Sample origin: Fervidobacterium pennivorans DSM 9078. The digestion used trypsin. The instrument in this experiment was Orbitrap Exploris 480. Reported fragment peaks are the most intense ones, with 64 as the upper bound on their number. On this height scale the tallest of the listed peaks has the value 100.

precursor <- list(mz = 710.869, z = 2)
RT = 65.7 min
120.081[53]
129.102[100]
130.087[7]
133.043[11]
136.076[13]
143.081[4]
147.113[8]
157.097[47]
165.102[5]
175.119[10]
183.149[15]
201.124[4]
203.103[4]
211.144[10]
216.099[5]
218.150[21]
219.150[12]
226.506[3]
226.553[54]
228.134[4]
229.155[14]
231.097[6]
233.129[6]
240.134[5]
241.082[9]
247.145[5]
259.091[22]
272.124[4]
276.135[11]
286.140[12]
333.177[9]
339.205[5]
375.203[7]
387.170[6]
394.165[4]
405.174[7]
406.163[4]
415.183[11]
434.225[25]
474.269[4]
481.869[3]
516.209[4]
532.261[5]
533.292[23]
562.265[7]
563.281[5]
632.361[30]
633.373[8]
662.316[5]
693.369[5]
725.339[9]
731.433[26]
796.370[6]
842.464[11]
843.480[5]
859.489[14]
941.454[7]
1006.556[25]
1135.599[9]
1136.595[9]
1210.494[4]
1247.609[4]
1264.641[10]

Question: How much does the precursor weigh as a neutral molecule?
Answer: 1419.723 Da, calculated as (m/z − 1.00728) × 2.

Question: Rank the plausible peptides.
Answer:
  GVEEFQVVVTDAK	0.99

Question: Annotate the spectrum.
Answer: {"129.102": "a2", "120.081": "F immonium", "157.097": "b2", "632.361": "y6", "731.433": "y7", "1006.556": "y9", "434.225": "y4", "533.292": "y5", "259.091": "internal EE", "218.150": "y2", "859.489": "y8", "286.140": "b3", "842.464": "y8-NH3", "276.135": "internal FQ", "415.183": "b4", "1264.641": "y11", "1136.595": "y10 M+1", "241.082": "internal EE-H2O", "1135.599": "y10", "333.177": "y3", "147.113": "y1", "130.087": "y1-NH3", "375.203": "internal FQV", "405.174": "internal EFQ", "231.097": "internal EE-CO", "201.124": "y2-NH3", "228.134": "internal QV", "474.269": "internal FQVV", "1247.609": "y11-NH3", "406.163": "internal EEF"}